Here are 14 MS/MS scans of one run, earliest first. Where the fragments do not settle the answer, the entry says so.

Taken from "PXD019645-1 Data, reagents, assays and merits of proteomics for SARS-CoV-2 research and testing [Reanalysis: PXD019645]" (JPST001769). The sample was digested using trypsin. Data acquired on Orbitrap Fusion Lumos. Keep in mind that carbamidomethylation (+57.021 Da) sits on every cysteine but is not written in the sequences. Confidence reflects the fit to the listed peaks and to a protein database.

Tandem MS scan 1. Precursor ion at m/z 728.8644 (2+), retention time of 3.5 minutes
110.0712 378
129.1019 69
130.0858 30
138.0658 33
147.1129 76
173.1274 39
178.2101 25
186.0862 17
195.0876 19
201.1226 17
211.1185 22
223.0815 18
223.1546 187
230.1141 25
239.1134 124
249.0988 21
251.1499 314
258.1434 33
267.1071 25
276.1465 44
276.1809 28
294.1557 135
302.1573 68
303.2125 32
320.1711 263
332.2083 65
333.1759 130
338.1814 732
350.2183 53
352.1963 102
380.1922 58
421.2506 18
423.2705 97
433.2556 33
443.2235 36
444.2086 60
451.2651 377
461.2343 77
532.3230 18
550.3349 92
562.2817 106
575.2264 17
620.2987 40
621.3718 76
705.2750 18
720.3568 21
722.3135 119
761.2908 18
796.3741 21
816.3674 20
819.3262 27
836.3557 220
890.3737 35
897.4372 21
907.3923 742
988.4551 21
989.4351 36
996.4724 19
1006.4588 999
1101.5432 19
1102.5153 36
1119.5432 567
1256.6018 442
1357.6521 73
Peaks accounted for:
y1 +K	147.1129
y3 +GE	333.1759
y4 +Q	461.2343
y5 +T	562.2817
y6 +C	722.3135
y7 +N	836.3557
y8 +A	907.3923
y9 +V	1006.4588
y10 +L	1119.5432
y11 +H	1256.6018
y12 +T	1357.6521
b2 +VT	201.1226
b3 +H	338.1814
b4 +L	451.2651
b5 +V	550.3349
b6 +A	621.3718
y1-H2O	129.1019
y1-NH3	130.0858
y2-H2O	258.1434
y4-H2O	443.2235
y4-NH3	444.2086
y7-NH3	819.3262
y9-H2O	988.4551
y9-NH3	989.4351
y10-H2O	1101.5432
y10-NH3	1102.5153
b3-H2O	320.1711
b4-H2O	433.2556
b5-H2O	532.3230
a2	173.1274
a4	423.2705
internal AN	186.0862
internal TH-CO	211.1185
internal HL-CO	223.1546
internal TQ	230.1141
internal TH	239.1134
internal HL	251.1499
internal HLV	350.2183
internal THL	352.1963
immonium H	110.0712
Best hit: VTHLVANCTQGEK (prob. 0.99)
Monoisotopic mass: 1455.7140 Da; Explained intensity: 89%; Bond coverage: 11 of 12

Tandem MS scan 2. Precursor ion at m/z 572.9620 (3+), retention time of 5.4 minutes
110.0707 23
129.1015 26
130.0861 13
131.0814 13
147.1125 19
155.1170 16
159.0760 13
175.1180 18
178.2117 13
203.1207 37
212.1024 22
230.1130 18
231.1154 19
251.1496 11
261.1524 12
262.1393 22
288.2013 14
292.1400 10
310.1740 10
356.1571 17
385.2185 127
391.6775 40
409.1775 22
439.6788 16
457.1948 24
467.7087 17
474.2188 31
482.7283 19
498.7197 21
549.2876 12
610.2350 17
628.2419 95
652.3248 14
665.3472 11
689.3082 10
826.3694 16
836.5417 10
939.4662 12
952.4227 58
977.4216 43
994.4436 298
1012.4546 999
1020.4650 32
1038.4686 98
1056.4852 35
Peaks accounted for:
y1 +K	147.1125
y2 +D	262.1393
y4 +PD	474.2188
y6 +SQ	689.3082
y7 +H	826.3694
y11++	652.3248
b2 +AS	159.0760
b3 +A	230.1130
y1-H2O	129.1015
y1-NH3	130.0861
y4-NH3	457.1948
b3-H2O	212.1024
a2	131.0814
immonium H	110.0707
Best hit: ASAALHNIIHSQPDDK (prob. 0.90)
Monoisotopic mass: 1715.8591 Da; Explained intensity: 11%; Bond coverage: 8 of 15

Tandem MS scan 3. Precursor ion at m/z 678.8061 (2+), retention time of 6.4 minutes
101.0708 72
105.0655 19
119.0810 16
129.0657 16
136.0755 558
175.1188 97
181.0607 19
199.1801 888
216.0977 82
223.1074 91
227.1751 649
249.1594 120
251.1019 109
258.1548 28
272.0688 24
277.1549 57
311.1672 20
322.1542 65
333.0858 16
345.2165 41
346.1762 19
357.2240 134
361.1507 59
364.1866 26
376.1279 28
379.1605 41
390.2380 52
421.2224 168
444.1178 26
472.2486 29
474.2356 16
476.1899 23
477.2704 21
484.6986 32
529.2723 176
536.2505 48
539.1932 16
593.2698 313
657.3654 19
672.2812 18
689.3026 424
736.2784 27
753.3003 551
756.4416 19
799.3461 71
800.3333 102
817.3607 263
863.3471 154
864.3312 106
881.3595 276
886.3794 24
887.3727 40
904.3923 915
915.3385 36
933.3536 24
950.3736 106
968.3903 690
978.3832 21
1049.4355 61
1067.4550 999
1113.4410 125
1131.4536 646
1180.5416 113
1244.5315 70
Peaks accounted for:
y1 +R	175.1188
y2 +M(ox)	322.1542
y3 +V	421.2224
y4 +D	536.2505
y5 +G	593.2698
y6 +C	753.3003
y7 +Q	881.3595
y8 +S	968.3903
y8++	484.6986
y2-CH4SO	258.1548
y3-CH4SO	357.2240
y4-CH4SO	472.2486
y5-CH4SO	529.2723
y6-CH4SO	689.3026
y6-NH3	736.2784
y7-CH4SO	817.3607
y7-H2O	863.3471
y7-NH3	864.3312
y8-CH4SO	904.3923
y8-H2O	950.3736
y8-NH3++	476.1899
internal CGD	333.0858
internal SQC	376.1279
immonium Q	101.0708
Best hit: IQFSQCGDVM(ox)R (prob. 0.99)
Monoisotopic mass: 1355.5962 Da; Explained intensity: 47%; Bond coverage: 8 of 10

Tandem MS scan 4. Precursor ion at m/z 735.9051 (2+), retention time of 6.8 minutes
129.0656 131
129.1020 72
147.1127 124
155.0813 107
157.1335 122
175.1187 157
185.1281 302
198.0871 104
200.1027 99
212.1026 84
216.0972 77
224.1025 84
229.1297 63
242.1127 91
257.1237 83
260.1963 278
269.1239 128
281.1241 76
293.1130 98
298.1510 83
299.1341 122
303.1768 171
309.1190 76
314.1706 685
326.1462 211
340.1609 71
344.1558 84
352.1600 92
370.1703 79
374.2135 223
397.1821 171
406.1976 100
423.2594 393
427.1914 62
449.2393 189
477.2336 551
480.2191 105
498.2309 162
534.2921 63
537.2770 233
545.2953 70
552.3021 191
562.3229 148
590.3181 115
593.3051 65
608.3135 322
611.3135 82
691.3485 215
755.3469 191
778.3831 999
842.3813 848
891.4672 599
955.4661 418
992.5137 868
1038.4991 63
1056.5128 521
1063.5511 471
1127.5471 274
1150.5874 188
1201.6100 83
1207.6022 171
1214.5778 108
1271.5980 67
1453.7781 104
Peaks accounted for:
y1 +R	175.1187
y2 +Q	303.1768
y10	1201.6100
Best hit: LREELINVNSQR (prob. 0.65); another sequence or form (prob. 0.35)

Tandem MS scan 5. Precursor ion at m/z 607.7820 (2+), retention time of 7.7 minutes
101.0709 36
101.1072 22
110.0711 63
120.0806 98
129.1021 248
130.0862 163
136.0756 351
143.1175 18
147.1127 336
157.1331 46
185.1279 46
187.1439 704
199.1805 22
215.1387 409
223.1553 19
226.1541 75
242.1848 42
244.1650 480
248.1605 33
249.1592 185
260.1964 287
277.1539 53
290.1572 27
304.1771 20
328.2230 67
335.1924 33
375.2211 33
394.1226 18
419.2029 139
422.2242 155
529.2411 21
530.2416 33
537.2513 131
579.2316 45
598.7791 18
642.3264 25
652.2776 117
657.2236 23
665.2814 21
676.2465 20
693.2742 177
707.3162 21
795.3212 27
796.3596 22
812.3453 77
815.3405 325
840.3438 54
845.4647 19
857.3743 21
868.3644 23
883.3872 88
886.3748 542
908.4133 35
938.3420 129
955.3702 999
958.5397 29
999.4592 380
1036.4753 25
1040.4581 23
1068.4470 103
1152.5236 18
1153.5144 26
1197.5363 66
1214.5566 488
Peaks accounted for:
y1 +K	147.1127
y2 +L	260.1964
y3 +D	375.2211
y6 +CNF	796.3596
b2 +RF	304.1771
b3 +D	419.2029
b4 +C	579.2316
b5 +N	693.2742
b6 +F	840.3438
b7 +D	955.3702
b8 +L	1068.4470
y1-H2O	129.1021
y1-NH3	130.0862
y2-H2O	242.1848
y8-H2O	1040.4581
b5-NH3	676.2465
b7-NH3	938.3420
a5	665.2814
a6	812.3453
parent-H2O++	598.7791
parent	1214.5566
immonium K	101.1072
immonium F	120.0806
Best hit: RFDCNFDLK (prob. 0.99)
Monoisotopic mass: 1213.5550 Da; Explained intensity: 42%; Bond coverage: 7 of 8

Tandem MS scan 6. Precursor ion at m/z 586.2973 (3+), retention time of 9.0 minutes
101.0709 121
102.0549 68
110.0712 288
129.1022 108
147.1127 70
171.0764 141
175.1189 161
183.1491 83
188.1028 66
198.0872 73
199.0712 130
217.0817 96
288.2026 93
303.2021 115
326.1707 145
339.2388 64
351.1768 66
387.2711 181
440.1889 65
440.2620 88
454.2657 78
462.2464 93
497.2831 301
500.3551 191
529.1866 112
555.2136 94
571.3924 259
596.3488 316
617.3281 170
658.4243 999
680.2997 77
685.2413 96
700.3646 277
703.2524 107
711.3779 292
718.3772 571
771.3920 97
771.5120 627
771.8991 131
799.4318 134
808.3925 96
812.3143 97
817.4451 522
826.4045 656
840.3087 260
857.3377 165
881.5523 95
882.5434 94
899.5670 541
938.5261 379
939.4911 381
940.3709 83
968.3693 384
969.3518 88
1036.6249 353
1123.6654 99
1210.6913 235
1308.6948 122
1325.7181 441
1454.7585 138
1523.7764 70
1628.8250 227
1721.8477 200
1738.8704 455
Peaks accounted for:
y1 +R	175.1189
y2 +L	288.2026
y3 +V	387.2711
y4 +L	500.3551
y5 +A	571.3924
y6 +S	658.4243
y7 +I	771.5120
y8 +Q	899.5670
y9 +H	1036.6249
y10 +S	1123.6654
y11 +S	1210.6913
y12 +D	1325.7181
y13 +E	1454.7585
y14++ +S	771.3920
y15 +S	1628.8250
y8-H2O	881.5523
y8-NH3	882.5434
y12-NH3	1308.6948
y14-H2O	1523.7764
b2-H2O	198.0872
b2-NH3	199.0712
b5-H2O	529.1866
b7-H2O	703.2524
b8-H2O	840.3087
b9-H2O	968.3693
b9-NH3	969.3518
a1	101.0709
a2	188.1028
internal SE	217.0817
internal SSHQ	440.1889
immonium E	102.0549
immonium H	110.0712
y14++ M+1	771.8991
Best hit: QSSEDSSHQISALVLR (prob. 0.99)
Monoisotopic mass: 1755.8751 Da; Explained intensity: 52%; Bond coverage: 15 of 15

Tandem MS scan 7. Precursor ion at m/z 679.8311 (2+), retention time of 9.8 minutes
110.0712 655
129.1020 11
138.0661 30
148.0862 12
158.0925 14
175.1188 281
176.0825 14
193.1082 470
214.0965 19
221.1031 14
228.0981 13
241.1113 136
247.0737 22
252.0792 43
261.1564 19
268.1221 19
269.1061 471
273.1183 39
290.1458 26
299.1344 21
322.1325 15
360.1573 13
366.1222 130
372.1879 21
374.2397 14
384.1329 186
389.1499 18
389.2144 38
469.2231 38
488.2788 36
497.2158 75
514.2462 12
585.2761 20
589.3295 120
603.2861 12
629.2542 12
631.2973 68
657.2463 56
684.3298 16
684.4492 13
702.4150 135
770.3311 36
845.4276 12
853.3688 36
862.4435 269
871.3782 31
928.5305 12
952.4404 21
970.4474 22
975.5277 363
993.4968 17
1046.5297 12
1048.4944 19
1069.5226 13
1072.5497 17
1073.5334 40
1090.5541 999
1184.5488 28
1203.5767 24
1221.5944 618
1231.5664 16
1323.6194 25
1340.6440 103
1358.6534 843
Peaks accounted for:
y1 +R	175.1188
y2 +D	290.1458
y3 +V	389.2144
y4 +V	488.2788
y5 +T	589.3295
y6 +L	702.4150
y7 +C	862.4435
y8 +L	975.5277
y9 +D	1090.5541
y10 +M	1221.5944
b2 +HM	269.1061
b3 +D	384.1329
b4 +L	497.2158
b5 +C	657.2463
b6 +L	770.3311
b7 +T	871.3782
b8 +V	970.4474
b9 +V	1069.5226
b10 +D	1184.5488
y1-NH3	158.0925
y2-NH3	273.1183
y3-NH3	372.1879
y9-H2O	1072.5497
y9-NH3	1073.5334
y10-H2O	1203.5767
b3-H2O	366.1222
b7-H2O	853.3688
b8-H2O	952.4404
a2	241.1113
a4	469.2231
a5	629.2542
parent	1358.6534
internal MD	247.0737
internal MDL	360.1573
internal DLC	389.1499
immonium H	110.0712
Best hit: HMDLCLTVVDR (prob. 0.99)
Monoisotopic mass: 1357.6482 Da; Explained intensity: 85%; Bond coverage: 10 of 10

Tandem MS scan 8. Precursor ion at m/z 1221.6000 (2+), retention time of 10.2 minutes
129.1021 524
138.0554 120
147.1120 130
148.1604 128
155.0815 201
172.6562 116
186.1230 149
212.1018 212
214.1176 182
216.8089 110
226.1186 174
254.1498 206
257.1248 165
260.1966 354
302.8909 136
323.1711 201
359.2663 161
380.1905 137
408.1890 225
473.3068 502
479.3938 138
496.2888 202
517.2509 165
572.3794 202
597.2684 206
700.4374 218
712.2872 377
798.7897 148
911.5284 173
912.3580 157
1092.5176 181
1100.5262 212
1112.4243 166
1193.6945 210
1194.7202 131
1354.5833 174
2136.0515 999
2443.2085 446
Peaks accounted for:
y1 +K	147.1120
y2 +L	260.1966
y3 +V	359.2663
y4 +N	473.3068
y5 +V	572.3794
y6 +Q	700.4374
y21++	1100.5262
b5	496.2888
b14	1354.5833
y1-H2O	129.1021
y8-CH4SO	911.5284
y21-CH4SO	2136.0515
b2-NH3	226.1186
b3-NH3	323.1711
b4-NH3	380.1905
internal GVG	214.1176
internal PGV	254.1498
Best hit: KNPGVGNGDDEAAELM(ox)QQVNVLK (prob. 0.90)
Monoisotopic mass: 2441.1857 Da; Explained intensity: 55%; Bond coverage: 9 of 22

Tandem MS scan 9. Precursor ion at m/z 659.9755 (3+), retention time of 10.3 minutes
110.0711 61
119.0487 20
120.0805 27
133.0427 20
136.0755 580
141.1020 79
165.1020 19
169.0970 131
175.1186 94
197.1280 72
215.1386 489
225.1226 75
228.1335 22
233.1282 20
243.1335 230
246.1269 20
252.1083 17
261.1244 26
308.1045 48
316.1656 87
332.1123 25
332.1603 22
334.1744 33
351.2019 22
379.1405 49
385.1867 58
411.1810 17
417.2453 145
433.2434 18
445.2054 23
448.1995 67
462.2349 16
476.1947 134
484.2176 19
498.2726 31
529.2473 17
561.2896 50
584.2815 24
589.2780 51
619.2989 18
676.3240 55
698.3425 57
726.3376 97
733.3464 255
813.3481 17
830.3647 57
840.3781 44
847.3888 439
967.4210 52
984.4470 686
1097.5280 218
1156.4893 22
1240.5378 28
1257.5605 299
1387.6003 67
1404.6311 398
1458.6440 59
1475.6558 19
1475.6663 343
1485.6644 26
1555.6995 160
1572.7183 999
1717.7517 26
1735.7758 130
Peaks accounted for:
y1 +R	175.1186
y3 +LE	417.2453
y5 +SD	619.2989
y6 +G	676.3240
y7 +G	733.3464
y8 +N	847.3888
y9 +H	984.4470
y10 +I	1097.5280
y11 +C	1257.5605
y12 +F	1404.6311
y13 +A	1475.6663
y14 +P	1572.7183
y15 +Y	1735.7758
b2 +EL	243.1335
y8-NH3	830.3647
y9-NH3	967.4210
y9-NH3++	484.2176
y11-NH3	1240.5378
y12-NH3	1387.6003
y13-NH3	1458.6440
y14-NH3	1555.6995
b2-H2O	225.1226
a2	215.1386
internal PA-CO	141.1020
internal PA	169.0970
internal YP-CO	233.1282
internal HN	252.1083
internal YP	261.1244
internal FC	308.1045
internal PAF	316.1656
internal YPA	332.1603
internal AFC	379.1405
internal CIH	411.1810
internal PAFC	476.1947
internal PAFCI	589.2780
internal PAFCIH	726.3376
immonium H	110.0711
immonium F	120.0805
immonium C(cam)	133.0427
immonium Y	136.0755
Best hit: ELYPAFCIHNGGSDLER (prob. 0.99)
Monoisotopic mass: 1976.9051 Da; Explained intensity: 90%; Bond coverage: 13 of 16

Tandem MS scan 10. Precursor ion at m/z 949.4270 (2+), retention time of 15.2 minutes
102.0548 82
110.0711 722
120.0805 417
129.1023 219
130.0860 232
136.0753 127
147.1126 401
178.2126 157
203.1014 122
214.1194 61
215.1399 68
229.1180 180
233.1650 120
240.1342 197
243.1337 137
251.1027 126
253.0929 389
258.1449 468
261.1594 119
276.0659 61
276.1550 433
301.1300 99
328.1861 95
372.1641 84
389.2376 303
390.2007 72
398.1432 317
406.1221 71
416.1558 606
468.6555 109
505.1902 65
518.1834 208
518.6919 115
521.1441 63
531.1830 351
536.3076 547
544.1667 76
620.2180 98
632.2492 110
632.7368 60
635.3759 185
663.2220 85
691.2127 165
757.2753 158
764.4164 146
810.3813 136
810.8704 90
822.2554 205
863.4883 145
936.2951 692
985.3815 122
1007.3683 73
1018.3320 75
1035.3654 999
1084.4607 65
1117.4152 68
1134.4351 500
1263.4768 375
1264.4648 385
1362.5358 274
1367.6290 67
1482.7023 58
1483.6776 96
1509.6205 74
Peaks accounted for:
y1 +K	147.1126
y2 +E	276.1550
y3 +L	389.2376
y4 +F	536.3076
y5 +V	635.3759
y6 +E	764.4164
y7 +V	863.4883
y12	1482.7023
y13++ +H	810.3813
b3 +DYH	416.1558
b4 +D	531.1830
b5 +C	691.2127
b6 +M	822.2554
b7 +N	936.2951
b7++	468.6555
b8 +V	1035.3654
b8++	518.1834
b9 +V	1134.4351
b10 +E	1263.4768
b11 +V	1362.5358
b12 +F	1509.6205
y1-H2O	129.1023
y1-NH3	130.0860
y2-H2O	258.1449
b3-H2O	398.1432
b8-NH3	1018.3320
b9-NH3	1117.4152
a2	251.1027
a5	663.2220
a8	1007.3683
internal NV	214.1194
internal LE-CO	215.1399
internal VE	229.1180
internal FL-CO	233.1650
internal LE	243.1337
internal HD	253.0929
internal FL	261.1594
internal DC	276.0659
internal YH	301.1300
internal VVE	328.1861
internal FLE	390.2007
internal CMN	406.1221
internal CMNV	505.1902
internal DCMN	521.1441
internal HDCM	544.1667
immonium E	102.0548
immonium H	110.0711
immonium F	120.0805
immonium Y	136.0753
Best hit: DYHDCMNVVEVFLEK (prob. 0.99)
Monoisotopic mass: 1896.8386 Da; Explained intensity: 86%; Bond coverage: 13 of 14

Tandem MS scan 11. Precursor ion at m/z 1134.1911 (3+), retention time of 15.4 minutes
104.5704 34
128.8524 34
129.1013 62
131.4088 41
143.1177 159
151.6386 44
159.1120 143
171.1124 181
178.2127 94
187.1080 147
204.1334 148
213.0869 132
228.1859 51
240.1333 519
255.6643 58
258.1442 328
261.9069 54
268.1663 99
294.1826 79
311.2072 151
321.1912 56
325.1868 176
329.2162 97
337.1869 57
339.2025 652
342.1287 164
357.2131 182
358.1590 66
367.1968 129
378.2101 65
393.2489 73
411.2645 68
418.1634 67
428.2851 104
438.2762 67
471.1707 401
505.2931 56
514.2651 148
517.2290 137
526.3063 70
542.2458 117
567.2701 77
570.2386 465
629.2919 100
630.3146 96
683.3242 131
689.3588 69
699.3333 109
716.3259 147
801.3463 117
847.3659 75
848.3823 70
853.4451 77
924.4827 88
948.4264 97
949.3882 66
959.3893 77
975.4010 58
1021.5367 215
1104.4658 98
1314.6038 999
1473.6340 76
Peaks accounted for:
y2 +GK	204.1334
y3 +Y	367.1968
y4 +F	514.2651
y5 +D	629.2919
y6 +S	716.3259
y7 +M	847.3659
y9 +EQ	1104.4658
y11 +PL	1314.6038
b2 +GL	171.1124
b3 +S	258.1442
b4 +V	357.2131
y1-H2O	129.1013
y2-NH3	187.1080
b3-H2O	240.1333
b4-H2O	339.2025
a2	143.1177
a4	329.2162
internal PD	213.0869
internal PDE	342.1287
internal EEV	358.1590
internal PDEE	471.1707
internal PDEEV	570.2386
internal PDEEVI	683.3242
Best hit: GLSVVPDEEVIEM(ox)YEGSHVPLEQMSDFYGK (prob. 0.90)
Monoisotopic mass: 3399.5527 Da; Explained intensity: 63%; Bond coverage: 11 of 29

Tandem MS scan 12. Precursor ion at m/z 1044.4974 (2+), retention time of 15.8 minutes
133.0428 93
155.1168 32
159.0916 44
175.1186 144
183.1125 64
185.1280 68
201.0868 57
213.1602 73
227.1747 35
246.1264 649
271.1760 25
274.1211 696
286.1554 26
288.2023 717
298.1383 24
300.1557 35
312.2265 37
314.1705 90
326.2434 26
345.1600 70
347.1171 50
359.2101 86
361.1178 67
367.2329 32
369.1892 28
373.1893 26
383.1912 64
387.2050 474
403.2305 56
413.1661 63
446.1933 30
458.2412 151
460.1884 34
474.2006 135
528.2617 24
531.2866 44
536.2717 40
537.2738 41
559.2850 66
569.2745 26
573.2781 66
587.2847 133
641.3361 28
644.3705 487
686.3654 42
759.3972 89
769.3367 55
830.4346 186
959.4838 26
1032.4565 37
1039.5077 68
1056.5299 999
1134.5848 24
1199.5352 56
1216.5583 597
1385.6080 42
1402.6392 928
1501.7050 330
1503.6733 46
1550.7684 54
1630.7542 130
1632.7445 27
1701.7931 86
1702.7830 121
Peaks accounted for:
y1 +R	175.1186
y2 +L	288.2023
y3 +D	403.2305
y4 +Q	531.2866
y5 +L	644.3705
y6 +D	759.3972
y7 +A	830.4346
y8 +E	959.4838
y9 +P	1056.5299
y10 +C	1216.5583
y11 +W	1402.6392
y12 +V	1501.7050
y13 +E	1630.7542
y14 +A	1701.7931
b2 +CL	274.1211
b3 +I	387.2050
b4 +A	458.2412
b5 +E	587.2847
b8 +VWC	1032.4565
y2-NH3	271.1760
y9-NH3	1039.5077
y10-NH3	1199.5352
y11-NH3	1385.6080
b5-H2O	569.2745
a1	133.0428
a2	246.1264
a3	359.2101
internal IA	185.1280
internal AE	201.0868
internal LI	227.1747
internal VW	286.1554
internal PEA	298.1383
internal AEV	300.1557
internal IAE	314.1705
internal WC	347.1171
internal PEAD	413.1661
immonium W	159.0916
y14 M+1	1702.7830
Best hit: CLIAEVWCPEADLQDLR (prob. 0.99)
Monoisotopic mass: 2086.9816 Da; Explained intensity: 87%; Bond coverage: 15 of 16

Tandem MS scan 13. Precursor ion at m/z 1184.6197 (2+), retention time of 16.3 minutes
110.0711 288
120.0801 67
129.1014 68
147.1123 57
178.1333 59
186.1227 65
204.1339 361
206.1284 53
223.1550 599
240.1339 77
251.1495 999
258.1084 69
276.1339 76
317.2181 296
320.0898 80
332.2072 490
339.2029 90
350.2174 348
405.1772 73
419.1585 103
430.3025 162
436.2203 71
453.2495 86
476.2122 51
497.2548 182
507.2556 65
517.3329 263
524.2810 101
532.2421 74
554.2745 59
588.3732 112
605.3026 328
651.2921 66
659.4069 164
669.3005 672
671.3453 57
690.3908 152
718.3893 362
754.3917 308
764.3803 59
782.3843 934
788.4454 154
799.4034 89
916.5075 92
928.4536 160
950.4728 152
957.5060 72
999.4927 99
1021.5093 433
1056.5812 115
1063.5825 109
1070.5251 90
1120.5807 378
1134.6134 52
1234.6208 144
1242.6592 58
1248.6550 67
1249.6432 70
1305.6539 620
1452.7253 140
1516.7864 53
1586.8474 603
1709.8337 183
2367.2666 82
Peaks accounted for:
y1 +K	147.1123
y2 +G	204.1339
y3 +L	317.2181
y4 +L	430.3025
y5 +S	517.3329
y6 +A	588.3732
y7 +A	659.4069
y8 +E	788.4454
y9 +Q	916.5075
y10 +F	1063.5825
y11 +A	1134.6134
y12 +N	1248.6550
y16	1586.8474
b2 +HL	251.1495
b3 +V	350.2174
b4 +M(ox)	497.2548
b5 +G	554.2745
b6 +D	669.3005
b7 +I	782.3843
b9 +PA	950.4728
b10 +A	1021.5093
b11 +V	1120.5807
b12 +N	1234.6208
b13 +A	1305.6539
b14 +F	1452.7253
b16 +QE	1709.8337
y1-H2O	129.1014
y2-H2O	186.1227
b3-H2O	332.2072
b6-CH4SO	605.3026
b6-H2O	651.2921
b7-CH4SO	718.3893
b7-H2O	764.3803
b10-CH4SO	957.5060
b11-CH4SO	1056.5812
b15-CH4SO	1516.7864
a2	223.1550
a7	754.3917
internal PAA	240.1339
internal QE	258.1084
internal FQ	276.1339
internal M(ox)GD	320.0898
internal PAAV	339.2029
internal FQE	405.1772
internal VM(ox)GD	419.1585
internal AFQE	476.2122
internal PAAVNA	524.2810
immonium H	110.0711
immonium F	120.0801
Best hit: HLVM(ox)GDIPAAVNAFQEAASLLGK (prob. 0.99)
Monoisotopic mass: 2367.2257 Da; Explained intensity: 90%; Bond coverage: 20 of 22

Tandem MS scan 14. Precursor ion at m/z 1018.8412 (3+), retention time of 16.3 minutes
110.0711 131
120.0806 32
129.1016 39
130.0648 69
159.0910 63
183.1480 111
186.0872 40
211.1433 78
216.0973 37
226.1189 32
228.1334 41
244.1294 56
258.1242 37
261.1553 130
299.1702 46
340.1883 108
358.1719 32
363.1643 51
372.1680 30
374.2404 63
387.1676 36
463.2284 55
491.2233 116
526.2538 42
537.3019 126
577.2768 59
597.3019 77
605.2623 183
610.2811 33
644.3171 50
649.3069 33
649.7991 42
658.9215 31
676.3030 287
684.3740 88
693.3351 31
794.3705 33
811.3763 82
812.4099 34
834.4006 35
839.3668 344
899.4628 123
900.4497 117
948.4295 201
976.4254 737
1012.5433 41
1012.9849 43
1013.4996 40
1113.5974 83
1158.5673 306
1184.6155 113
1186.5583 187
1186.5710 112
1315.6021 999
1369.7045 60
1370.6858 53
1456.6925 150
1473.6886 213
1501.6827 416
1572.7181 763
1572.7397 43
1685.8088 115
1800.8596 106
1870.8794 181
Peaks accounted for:
y2 +NK	261.1553
y3 +I	374.2404
y4 +Y	537.3019
y5 +F	684.3740
y7 +SQ	899.4628
y8 +L	1012.5433
y9 +T	1113.5974
y12 +NAA	1369.7045
b4	491.2233
b5 +N	605.2623
b6 +A	676.3030
b7 +Y	839.3668
b8 +H	976.4254
b10 +PI	1186.5583
b11 +E	1315.6021
b12 +W	1501.6827
b13 +A	1572.7181
b14 +I	1685.8088
b16 +NA	1870.8794
y1-H2O	129.1016
y2-NH3	244.1294
b14-H2O++	834.4006
b18-H2O++	1012.9849
a4	463.2284
a7	811.3763
a8	948.4295
a10	1158.5673
a12	1473.6886
internal PI-CO	183.1480
internal NA	186.0872
internal PI	211.1433
internal SQ	216.0973
internal IN	228.1334
internal WA	258.1242
internal AIN	299.1702
internal PIE	340.1883
internal NAAT	358.1719
internal SQF	363.1643
internal AYH	372.1680
internal EWA	387.1676
internal PIEWA	597.3019
immonium H	110.0711
immonium F	120.0806
immonium W	159.0910
Best hit: (pyro)-QLEHNAYHPIEWAINAATLSQFYINK (prob. 0.99)
Monoisotopic mass: 3053.5036 Da; Explained intensity: 85%; Bond coverage: 18 of 25